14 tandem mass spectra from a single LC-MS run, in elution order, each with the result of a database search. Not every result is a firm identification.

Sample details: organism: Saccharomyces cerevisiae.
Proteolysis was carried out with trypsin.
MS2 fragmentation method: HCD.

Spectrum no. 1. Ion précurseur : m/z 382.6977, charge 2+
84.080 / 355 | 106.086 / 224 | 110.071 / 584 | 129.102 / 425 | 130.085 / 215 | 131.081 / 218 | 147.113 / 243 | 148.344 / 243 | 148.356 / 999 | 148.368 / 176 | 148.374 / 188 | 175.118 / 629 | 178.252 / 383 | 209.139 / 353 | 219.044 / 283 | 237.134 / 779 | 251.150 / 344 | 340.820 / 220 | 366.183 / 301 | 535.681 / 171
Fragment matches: nothing assigned
Interpretation: not identified
Observed mass: 763.381 Da

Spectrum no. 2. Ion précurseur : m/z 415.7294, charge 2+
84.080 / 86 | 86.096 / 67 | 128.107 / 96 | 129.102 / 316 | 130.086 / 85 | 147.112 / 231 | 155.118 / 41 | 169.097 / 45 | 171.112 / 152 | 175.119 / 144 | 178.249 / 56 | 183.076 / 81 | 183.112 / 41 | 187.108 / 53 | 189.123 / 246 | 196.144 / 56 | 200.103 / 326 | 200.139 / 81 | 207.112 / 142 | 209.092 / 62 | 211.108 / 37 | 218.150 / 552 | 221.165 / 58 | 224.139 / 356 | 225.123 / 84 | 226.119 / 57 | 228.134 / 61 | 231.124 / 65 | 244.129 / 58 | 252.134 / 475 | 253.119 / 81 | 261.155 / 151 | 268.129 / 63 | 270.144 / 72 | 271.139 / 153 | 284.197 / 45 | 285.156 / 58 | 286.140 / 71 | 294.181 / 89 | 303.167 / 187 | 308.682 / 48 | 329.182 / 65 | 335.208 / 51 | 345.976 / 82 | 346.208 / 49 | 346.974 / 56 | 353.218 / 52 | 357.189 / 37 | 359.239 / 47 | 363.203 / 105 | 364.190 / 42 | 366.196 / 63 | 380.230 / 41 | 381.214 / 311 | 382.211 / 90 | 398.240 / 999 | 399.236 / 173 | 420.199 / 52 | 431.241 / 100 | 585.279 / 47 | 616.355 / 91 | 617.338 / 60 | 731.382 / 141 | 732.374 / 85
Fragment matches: y1 = 147.112; y2 = 294.181; y3 = 431.241; y5 = 616.355; y5++ = 308.682; y6 = 731.382; y6++ = 366.196; y1-H2O = 129.102; y1-NH3 = 130.086; y6-H2O++ = 357.189; b4-H2O = 382.211; a2 = 187.108; a3 = 244.129; immonium K-NH3 = 84.080
Interpretation: VDGKHFK
Confidence in the match: 75%
Observed mass: 829.444 Da

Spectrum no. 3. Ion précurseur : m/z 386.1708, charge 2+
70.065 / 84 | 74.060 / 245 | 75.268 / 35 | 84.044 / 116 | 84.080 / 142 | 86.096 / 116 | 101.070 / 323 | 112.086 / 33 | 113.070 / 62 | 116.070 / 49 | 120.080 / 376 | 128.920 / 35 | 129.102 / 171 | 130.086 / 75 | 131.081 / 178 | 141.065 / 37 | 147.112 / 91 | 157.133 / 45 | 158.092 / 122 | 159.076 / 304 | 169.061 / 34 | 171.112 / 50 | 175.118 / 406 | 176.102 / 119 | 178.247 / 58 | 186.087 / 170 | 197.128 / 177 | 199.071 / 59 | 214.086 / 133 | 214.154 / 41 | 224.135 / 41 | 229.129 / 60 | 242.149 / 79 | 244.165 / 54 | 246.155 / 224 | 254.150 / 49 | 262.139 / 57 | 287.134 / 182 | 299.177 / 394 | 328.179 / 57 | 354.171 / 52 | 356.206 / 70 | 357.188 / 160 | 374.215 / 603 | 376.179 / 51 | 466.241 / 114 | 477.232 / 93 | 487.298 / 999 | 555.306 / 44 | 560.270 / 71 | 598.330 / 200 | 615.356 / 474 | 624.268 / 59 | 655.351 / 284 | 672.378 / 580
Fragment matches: nothing assigned
Interpretation: unassigned
Observed mass: 770.327 Da

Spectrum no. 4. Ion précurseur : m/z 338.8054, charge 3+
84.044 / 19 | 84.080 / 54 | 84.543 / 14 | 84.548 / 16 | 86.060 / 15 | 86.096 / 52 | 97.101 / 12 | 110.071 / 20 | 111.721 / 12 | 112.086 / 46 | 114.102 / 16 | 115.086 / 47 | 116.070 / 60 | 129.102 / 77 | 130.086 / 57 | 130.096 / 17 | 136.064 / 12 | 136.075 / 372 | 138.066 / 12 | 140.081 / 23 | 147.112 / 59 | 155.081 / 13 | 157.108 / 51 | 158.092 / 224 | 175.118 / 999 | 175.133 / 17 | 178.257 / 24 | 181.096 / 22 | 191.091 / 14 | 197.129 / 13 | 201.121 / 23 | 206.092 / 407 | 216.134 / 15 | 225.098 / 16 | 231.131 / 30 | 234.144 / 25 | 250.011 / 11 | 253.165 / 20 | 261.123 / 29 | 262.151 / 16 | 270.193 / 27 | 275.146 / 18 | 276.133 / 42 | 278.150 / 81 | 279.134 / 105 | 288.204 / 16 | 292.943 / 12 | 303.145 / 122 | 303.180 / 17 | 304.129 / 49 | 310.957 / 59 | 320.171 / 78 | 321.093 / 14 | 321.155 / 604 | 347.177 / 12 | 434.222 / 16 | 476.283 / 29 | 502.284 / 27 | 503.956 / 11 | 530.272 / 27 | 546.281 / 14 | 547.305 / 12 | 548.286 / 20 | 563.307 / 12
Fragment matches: nothing assigned
Interpretation: unknown
Observed mass: 1013.394 Da

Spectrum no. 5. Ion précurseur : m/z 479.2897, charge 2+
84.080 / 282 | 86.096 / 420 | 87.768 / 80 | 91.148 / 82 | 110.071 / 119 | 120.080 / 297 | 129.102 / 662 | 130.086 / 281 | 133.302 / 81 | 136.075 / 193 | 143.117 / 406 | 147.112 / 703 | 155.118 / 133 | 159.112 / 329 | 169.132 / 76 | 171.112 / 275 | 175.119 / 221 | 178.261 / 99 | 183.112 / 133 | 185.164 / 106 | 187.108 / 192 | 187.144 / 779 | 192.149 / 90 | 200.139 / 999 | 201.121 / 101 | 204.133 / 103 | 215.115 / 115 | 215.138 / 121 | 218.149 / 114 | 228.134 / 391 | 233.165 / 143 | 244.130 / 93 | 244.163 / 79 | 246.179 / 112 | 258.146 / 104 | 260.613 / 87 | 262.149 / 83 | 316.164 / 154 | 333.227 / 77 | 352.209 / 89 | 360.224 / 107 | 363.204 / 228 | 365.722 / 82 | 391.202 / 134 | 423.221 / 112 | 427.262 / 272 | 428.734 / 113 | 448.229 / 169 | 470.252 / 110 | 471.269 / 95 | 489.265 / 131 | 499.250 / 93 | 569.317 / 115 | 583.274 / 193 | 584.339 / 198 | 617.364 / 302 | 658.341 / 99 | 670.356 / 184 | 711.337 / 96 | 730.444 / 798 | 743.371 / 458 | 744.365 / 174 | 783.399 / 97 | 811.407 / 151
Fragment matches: y1 = 147.112; y2 = 246.179; y3 = 360.224; y4 = 489.265; y5 = 617.364; y6 = 730.444; y6++ = 365.722; b2 = 228.134; y1-H2O = 129.102; y1-NH3 = 130.086; a2 = 200.139; immonium K-NH3 = 84.080; immonium L/I = 86.096
Interpretation: NIIKENVK
Confidence in the match: 95%
Mass error: -0.7 ppm
Observed mass: 956.565 Da

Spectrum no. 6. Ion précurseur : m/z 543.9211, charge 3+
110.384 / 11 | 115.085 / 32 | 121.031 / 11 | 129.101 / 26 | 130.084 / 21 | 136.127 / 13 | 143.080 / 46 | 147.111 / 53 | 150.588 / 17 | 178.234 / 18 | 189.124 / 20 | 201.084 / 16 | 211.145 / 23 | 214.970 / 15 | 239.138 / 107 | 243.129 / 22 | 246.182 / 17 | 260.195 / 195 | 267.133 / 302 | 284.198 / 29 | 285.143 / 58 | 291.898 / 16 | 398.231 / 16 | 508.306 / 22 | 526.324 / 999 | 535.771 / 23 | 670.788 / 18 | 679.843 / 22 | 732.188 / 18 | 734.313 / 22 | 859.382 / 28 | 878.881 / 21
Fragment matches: nothing assigned
Interpretation: no peptide assigned
Observed mass: 1628.741 Da

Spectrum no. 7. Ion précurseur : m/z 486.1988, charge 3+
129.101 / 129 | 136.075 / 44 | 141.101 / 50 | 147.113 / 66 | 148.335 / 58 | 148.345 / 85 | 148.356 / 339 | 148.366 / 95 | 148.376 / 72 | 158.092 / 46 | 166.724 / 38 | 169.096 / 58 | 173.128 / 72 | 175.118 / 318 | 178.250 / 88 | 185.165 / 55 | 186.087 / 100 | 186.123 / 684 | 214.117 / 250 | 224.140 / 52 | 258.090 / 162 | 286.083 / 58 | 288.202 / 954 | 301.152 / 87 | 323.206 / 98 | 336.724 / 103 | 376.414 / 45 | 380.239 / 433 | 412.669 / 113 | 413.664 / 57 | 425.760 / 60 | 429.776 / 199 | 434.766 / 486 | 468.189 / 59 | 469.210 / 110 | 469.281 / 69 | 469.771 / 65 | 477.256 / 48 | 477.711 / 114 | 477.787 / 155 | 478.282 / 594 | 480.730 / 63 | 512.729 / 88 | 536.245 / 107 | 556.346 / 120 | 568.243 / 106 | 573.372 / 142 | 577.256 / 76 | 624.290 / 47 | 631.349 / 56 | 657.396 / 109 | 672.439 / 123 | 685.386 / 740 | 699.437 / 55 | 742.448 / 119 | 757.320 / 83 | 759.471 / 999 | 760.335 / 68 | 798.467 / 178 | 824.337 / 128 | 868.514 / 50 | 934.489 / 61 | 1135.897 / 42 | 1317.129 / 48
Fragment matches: y1 = 175.118; y6 = 824.337; y6++ = 412.669; y7++ = 469.210; y8++ = 512.729; y9++ = 577.256; y1-NH3 = 158.092; y3-NH3 = 468.189; y6-CH4SO = 760.335; y8-CH4SO++ = 480.730; y9-H2O++ = 568.243; b2-H2O = 286.083; immonium Y = 136.075
Interpretation: EC[+71.0371]ESISDHM[+15.9949]YR
Confidence in the match: 90%
Observed mass: 1455.575 Da

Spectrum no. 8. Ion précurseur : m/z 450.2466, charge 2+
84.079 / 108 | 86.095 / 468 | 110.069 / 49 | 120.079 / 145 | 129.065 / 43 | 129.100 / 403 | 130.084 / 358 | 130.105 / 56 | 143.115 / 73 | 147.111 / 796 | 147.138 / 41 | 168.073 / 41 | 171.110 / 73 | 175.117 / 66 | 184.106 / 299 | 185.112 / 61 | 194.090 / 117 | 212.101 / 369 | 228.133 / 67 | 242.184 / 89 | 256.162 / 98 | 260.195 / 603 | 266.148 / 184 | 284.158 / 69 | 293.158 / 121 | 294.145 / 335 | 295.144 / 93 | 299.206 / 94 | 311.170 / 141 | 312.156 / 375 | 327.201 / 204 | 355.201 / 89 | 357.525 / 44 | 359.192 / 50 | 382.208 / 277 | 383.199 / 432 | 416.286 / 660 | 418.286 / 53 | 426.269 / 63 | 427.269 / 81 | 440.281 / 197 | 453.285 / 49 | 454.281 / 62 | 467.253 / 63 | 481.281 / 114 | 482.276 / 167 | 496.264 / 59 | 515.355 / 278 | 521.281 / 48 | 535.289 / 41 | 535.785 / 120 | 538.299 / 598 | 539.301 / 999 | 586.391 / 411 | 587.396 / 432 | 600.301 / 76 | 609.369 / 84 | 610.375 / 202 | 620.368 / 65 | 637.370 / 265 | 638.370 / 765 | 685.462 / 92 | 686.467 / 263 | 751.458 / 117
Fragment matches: nothing assigned
Interpretation: no peptide assigned
Observed mass: 898.479 Da

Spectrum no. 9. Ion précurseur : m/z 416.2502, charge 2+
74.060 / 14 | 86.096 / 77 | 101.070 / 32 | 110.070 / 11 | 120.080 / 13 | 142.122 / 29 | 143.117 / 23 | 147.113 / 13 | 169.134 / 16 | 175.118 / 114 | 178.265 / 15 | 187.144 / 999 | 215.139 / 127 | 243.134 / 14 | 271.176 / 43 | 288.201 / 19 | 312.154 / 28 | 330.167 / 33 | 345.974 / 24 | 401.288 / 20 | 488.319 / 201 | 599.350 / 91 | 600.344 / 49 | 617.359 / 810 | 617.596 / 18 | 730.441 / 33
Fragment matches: y1 = 175.118; y2 = 288.201; y3 = 401.288; y4 = 488.319; y5 = 617.359; y6 = 730.441; b2 = 215.139; y2-NH3 = 271.176; y5-H2O = 599.350; a1 = 74.060; a2 = 187.144; int(IE) = 243.134; int(IES-H2O) = 312.154; int(IES) = 330.167; immonium L/I = 86.096
Interpretation: TIESLIR
Confidence in the match: 50%
Not ruled out: TLESLLR [50%]
I/L variants: identical fragment masses.
Observed mass: 830.486 Da

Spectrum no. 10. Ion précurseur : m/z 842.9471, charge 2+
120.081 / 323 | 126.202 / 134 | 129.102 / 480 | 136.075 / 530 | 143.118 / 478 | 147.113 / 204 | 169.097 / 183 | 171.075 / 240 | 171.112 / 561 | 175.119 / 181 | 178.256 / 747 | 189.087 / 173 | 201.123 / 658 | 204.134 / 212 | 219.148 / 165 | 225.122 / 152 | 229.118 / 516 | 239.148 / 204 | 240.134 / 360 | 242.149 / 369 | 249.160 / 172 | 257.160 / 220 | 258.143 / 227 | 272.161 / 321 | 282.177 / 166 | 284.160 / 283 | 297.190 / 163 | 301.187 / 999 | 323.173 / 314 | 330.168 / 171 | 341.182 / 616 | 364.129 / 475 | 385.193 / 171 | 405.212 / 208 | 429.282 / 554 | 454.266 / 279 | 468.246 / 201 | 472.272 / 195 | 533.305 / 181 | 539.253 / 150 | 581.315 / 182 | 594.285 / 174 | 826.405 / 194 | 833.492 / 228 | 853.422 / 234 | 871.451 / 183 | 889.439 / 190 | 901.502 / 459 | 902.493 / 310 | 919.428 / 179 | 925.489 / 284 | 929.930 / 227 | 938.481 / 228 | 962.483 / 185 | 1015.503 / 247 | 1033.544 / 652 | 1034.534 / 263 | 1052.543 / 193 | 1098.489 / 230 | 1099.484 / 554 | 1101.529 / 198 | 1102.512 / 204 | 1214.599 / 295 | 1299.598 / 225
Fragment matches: nothing assigned
Interpretation: no reliable match
Observed mass: 1683.880 Da

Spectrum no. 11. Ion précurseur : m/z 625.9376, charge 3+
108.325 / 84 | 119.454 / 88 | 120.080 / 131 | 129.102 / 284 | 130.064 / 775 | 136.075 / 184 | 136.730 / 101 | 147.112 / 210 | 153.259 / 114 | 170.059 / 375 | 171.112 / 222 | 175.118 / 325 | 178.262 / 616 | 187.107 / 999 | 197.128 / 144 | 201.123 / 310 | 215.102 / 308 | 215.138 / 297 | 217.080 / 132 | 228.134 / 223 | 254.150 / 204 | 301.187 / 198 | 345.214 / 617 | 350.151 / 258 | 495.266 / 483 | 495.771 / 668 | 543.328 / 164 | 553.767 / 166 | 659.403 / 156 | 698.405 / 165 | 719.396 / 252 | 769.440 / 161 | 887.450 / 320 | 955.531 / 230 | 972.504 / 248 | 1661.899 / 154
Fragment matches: nothing assigned
Interpretation: no confident match
Observed mass: 1874.791 Da

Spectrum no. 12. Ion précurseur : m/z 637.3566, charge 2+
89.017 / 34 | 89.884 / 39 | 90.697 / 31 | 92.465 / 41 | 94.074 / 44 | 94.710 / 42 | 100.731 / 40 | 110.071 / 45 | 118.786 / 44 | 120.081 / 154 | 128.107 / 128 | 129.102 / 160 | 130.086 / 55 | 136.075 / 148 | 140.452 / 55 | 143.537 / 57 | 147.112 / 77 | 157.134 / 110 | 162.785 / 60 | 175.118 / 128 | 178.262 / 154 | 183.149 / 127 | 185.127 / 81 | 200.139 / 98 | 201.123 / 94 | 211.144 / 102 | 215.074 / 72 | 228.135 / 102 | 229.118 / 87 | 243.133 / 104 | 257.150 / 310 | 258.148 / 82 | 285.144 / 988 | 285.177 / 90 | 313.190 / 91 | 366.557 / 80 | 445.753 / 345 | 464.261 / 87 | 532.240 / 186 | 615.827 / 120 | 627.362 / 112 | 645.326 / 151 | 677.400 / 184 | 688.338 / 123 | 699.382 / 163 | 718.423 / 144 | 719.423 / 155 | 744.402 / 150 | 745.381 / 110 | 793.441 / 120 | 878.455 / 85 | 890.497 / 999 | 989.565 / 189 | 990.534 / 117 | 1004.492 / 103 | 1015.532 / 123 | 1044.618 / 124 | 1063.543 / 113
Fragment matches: nothing assigned
Interpretation: not identified
Observed mass: 1272.699 Da

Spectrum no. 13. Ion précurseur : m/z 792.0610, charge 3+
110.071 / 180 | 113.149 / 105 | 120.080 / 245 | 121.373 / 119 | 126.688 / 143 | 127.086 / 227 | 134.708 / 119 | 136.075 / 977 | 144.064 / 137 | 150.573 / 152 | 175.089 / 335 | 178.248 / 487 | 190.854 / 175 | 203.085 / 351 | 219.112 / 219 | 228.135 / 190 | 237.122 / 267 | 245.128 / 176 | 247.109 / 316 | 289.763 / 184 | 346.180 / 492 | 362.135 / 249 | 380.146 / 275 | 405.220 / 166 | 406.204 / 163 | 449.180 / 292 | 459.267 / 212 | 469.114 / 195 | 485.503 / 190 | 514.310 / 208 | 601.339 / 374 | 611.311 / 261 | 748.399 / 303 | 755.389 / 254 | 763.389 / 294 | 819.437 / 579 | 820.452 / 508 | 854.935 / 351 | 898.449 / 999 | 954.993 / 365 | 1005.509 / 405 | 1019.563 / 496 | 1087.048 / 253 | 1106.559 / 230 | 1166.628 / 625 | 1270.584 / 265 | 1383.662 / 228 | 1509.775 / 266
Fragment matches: nothing assigned
Interpretation: not identified
Observed mass: 2373.161 Da

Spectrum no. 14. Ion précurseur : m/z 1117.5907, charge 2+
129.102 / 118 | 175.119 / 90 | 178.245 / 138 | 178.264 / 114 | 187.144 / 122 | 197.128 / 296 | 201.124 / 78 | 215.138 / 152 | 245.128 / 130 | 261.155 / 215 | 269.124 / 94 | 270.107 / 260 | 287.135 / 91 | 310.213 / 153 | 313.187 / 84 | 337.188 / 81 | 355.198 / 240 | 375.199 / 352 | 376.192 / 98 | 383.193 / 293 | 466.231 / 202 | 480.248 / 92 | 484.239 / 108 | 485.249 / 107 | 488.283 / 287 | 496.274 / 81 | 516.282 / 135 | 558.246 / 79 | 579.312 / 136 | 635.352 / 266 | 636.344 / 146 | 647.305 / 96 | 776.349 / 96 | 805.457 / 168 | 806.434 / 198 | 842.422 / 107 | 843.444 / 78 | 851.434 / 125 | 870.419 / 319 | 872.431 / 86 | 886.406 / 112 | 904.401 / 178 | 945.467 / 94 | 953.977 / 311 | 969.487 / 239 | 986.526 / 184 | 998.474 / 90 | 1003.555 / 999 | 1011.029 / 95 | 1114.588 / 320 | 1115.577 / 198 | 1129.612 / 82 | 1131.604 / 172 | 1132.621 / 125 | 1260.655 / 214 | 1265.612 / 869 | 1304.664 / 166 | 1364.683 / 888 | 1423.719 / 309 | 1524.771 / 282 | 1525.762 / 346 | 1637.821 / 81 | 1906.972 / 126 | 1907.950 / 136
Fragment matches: y1 = 175.119; y3 = 375.199; y4 = 488.283; y5 = 635.352; b3 = 355.198; y7-H2O = 851.434; b3-H2O = 337.188
Interpretation: (+42.01)-ALQLGPHELQHVFSFLEAR
Confidence in the match: 60%
Observed mass: 2233.167 Da